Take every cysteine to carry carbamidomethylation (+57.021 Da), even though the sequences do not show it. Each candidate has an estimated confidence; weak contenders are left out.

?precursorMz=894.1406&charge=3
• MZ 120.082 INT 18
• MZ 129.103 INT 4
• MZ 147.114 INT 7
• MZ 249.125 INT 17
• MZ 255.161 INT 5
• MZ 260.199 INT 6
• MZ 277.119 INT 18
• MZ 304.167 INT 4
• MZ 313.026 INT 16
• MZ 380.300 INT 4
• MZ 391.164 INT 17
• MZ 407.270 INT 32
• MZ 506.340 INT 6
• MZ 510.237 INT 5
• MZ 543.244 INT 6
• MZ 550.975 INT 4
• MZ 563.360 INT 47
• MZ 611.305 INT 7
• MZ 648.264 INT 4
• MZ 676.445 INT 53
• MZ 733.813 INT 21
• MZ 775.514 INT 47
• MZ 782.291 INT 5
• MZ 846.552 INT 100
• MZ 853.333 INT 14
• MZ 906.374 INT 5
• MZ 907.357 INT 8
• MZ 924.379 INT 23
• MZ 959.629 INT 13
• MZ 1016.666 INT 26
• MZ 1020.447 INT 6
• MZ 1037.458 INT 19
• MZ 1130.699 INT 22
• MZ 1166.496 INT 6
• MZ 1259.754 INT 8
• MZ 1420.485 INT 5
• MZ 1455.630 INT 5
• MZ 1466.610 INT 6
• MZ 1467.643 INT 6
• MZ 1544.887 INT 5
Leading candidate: VRFENFEDAALEENGLAVIGVFLK (prob. 0.99)
Mods: none | Formula: C123H190N30O37 | Calculated mass: 2679.3908 Da | Share of listed intensity explained: 72% | Bonds covered: 12 of 23 | Protein: Carbonic anhydrase 5B, mitochondrial (CA5B, Q9Y2D0) | Protein positions: 162-185 | Taxon: Homo sapiens | Residues the ladder does not order: V1-E12
Fragment matches:
• MZ 120.082 INT 18 = imm. F
• MZ 129.103 INT 4 = y1-H2O
• MZ 147.114 INT 7 = y1
• MZ 249.125 INT 17 = int(FE-CO)
• MZ 255.161 INT 5 = ?
• MZ 260.199 INT 6 = y2
• MZ 277.119 INT 18 = int(FE)
• MZ 304.167 INT 4 = int(GVF)
• MZ 313.026 INT 16 = ?
• MZ 380.300 INT 4 = ?
• MZ 391.164 INT 17 = int(FEN)
• MZ 407.270 INT 32 = y3
• MZ 506.340 INT 6 = y4
• MZ 510.237 INT 5 = b8-H2O++
• MZ 543.244 INT 6 = ?
• MZ 550.975 INT 4 = ?
• MZ 563.360 INT 47 = y5
• MZ 611.305 INT 7 = ?
• MZ 648.264 INT 4 = ?
• MZ 676.445 INT 53 = y6
• MZ 733.813 INT 21 = ?
• MZ 775.514 INT 47 = y7
• MZ 782.291 INT 5 = ?
• MZ 846.552 INT 100 = y8
• MZ 853.333 INT 14 = ?
• MZ 906.374 INT 5 = ?
• MZ 907.357 INT 8 = ?
• MZ 924.379 INT 23 = ?
• MZ 959.629 INT 13 = y9
• MZ 1016.666 INT 26 = y10
• MZ 1020.447 INT 6 = b8-NH3
• MZ 1037.458 INT 19 = ?
• MZ 1130.699 INT 22 = y11
• MZ 1166.496 INT 6 = ?
• MZ 1259.754 INT 8 = y12
• MZ 1420.485 INT 5 = ?
• MZ 1455.630 INT 5 = ?
• MZ 1466.610 INT 6 = ?
• MZ 1467.643 INT 6 = ?
• MZ 1544.887 INT 5 = ?

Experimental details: The sample was obtained from Homo sapiens. Fragmented using HCD.